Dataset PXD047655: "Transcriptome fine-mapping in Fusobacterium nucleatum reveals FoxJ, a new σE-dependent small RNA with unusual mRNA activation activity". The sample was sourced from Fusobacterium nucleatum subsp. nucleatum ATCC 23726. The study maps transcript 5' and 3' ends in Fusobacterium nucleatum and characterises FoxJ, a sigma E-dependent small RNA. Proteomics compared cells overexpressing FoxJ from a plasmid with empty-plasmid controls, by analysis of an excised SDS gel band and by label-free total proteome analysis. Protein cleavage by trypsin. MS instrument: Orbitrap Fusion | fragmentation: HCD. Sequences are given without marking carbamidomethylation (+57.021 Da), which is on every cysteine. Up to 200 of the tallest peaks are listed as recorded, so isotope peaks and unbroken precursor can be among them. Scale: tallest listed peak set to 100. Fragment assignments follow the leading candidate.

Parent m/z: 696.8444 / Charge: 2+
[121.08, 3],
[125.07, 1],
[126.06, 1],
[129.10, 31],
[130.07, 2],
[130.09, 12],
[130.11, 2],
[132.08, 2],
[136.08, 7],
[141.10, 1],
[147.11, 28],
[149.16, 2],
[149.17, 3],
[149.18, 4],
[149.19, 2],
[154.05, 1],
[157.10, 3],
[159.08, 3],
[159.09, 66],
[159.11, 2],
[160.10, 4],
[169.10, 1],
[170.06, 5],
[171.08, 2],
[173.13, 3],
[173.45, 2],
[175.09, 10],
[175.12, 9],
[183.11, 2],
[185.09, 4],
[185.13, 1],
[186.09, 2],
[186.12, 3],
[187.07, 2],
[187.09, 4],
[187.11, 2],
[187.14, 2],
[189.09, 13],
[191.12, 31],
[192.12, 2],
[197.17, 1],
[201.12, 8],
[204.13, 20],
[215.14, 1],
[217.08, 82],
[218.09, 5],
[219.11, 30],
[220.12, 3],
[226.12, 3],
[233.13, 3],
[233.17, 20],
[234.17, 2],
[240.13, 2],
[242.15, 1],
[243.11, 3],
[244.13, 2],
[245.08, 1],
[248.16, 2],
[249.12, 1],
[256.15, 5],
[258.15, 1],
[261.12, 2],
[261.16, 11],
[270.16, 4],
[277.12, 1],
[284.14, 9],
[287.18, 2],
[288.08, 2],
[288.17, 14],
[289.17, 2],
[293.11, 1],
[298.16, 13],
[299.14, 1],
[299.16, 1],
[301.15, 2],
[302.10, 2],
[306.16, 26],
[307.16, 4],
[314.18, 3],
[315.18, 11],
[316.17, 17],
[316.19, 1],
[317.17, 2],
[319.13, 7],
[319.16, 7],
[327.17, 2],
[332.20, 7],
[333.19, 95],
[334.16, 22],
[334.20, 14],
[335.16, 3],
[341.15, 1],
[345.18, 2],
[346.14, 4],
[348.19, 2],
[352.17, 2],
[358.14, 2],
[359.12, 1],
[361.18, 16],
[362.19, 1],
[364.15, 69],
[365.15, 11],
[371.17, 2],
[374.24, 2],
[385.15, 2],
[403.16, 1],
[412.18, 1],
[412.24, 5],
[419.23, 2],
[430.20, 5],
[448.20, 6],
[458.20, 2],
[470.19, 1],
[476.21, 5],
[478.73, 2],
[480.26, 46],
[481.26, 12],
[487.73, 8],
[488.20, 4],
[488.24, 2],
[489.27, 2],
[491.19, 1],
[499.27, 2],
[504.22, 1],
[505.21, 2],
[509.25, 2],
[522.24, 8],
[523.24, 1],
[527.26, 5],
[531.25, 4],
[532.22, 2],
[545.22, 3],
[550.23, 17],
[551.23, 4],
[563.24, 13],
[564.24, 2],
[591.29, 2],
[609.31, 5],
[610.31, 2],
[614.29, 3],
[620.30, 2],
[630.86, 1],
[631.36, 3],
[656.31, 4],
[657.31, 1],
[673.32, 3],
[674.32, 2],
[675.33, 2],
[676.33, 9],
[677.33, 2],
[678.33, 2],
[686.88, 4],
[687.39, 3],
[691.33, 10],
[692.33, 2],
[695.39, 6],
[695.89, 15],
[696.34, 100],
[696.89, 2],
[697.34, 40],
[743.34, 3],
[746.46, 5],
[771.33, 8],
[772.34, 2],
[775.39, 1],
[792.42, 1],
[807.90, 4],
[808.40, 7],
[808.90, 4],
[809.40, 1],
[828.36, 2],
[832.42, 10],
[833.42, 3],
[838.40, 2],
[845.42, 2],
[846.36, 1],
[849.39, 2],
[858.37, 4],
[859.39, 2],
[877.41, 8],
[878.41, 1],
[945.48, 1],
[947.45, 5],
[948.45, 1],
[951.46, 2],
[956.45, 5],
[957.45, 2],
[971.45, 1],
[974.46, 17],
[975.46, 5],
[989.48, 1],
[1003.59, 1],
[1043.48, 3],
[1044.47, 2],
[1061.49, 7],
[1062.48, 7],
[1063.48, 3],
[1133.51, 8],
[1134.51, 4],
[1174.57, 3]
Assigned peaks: 147.11 is y1, 204.13 is y2, 319.16 is y3, 448.20 is y4, 563.24 is y5, 691.33 is y6, 877.41 is y7, 974.46 is y8, 487.73 is y8²⁺, 1061.49 is y9, 531.25 is y9²⁺, 1174.57 is y10, 219.11 is b2, 332.20 is b3, 419.23 is b4, 945.48 is b8, 129.10 is y1-H2O, 130.09 is y1-NH3, 186.12 is y2-H2O, 187.11 is y2-NH3, 301.15 is y3-H2O, 430.20 is y4-H2O, 545.22 is y5-H2O, 673.32 is y6-H2O, 859.39 is y7-H2O, 956.45 is y8-H2O, 478.73 is y8-H2O²⁺, 1043.48 is y9-H2O, 1044.47 is y9-NH3, 314.18 is b3-H2O, 191.12 is a2, 302.10 is EN(deam)G internal, 348.19 is FLS internal, 371.17 is SPW internal, 412.24 is PWK internal, 488.20 is KDEN(deam) internal, 499.27 is SPWK internal, 527.26 is PWKD internal, 656.31 is PWKDE internal, 771.33 is PWKDEN(deam) internal, 159.09 is immonium W, 130.11 is y1-H2O 13C, 160.10 is immonium W 13C, 192.12 is a2 13C, 220.12 is b2 13C, 488.24 is y8²⁺ 13C, 564.24 is y5 13C, 657.31 is PWKDE internal 13C, 674.32 is y6-H2O 13C, 692.33 is y6 13C, 772.34 is PWKDEN(deam) internal 13C, 878.41 is y7 13C, 957.45 is y8-H2O 13C, 975.46 is y8 13C
Candidate: AFLSPWKDEN(deam)GK (secure)
Modified residues: deamidation on N10
Precursor mass error: +1.5 ppm
Intensity explained: 29%
From protein: Anaerobic ribonucleoside-triphosphate reductase (nrdD, D5RA83)
Stretches of unproven order: A1-F2